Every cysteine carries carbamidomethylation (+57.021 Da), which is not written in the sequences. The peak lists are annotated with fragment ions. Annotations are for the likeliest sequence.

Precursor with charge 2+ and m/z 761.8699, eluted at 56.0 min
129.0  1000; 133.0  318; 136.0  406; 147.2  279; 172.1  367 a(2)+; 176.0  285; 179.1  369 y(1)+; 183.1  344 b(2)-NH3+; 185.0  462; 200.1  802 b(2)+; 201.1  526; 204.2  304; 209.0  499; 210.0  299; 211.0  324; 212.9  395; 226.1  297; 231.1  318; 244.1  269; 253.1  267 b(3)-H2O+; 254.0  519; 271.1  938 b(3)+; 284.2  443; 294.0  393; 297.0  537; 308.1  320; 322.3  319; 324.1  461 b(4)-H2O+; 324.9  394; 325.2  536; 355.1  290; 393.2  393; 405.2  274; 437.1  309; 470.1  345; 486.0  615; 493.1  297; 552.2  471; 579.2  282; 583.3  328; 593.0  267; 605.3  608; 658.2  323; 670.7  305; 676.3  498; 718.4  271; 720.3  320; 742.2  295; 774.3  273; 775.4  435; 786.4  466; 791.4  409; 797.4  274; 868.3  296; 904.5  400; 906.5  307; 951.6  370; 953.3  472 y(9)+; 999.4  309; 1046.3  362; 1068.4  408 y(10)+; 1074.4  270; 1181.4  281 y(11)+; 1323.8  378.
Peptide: QAAAIDPDAALHAVC
Conf.: very strong
Other contenders: -
Elemental formula: C64H103N19O22S; Monoisotopic mass: 1521.7246 Da; Mass error: +0.4 ppm; Intensity explained: 19%; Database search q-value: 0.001

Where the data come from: The proteins underwent trypsin digestion. Fragmentation was done with HCD. Fragment tolerance: 0.5 m/z.